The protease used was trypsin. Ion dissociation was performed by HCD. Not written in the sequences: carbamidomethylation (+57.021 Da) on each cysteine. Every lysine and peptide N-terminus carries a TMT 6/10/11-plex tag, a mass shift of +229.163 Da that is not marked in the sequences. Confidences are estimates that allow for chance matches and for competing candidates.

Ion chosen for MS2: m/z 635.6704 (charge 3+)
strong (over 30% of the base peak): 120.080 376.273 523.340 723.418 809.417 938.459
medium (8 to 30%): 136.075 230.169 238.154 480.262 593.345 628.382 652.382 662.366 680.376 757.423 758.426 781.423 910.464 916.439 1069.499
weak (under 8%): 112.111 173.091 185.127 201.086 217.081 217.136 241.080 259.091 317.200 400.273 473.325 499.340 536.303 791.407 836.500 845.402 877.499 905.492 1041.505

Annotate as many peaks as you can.
120.08 [imm F], 136.08 [imm Y], 173.09 [AE-CO internal], 185.13 [IA internal], 201.09 [AE internal], 217.08 [SE internal], 230.17 [cleaved tag], 241.08 [EE-H2O internal], 259.09 [EE internal], 317.20 [b1], 376.27 [y1], 480.26 [b2], 523.34 [y2], 593.35 [b3], 652.38 [y3], 662.37 [b4-H2O], 680.38 [b4], 723.42 [y4], 781.42 [a5], 791.41 [b5-H2O], 809.42 [b5], 836.50 [y5], 910.46 [a6], 938.46 [b6], 1041.51 [a7], 1069.50 [b7]

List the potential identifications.
SYLSEEMIAEFK
Confidence: near certain, 99%
Also possible: nothing close

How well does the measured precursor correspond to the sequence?
The calculated m/z is 635.6742, so the error is -5.9 ppm.

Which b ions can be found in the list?
b1, b2, b3, b4, b5, b6 and b7.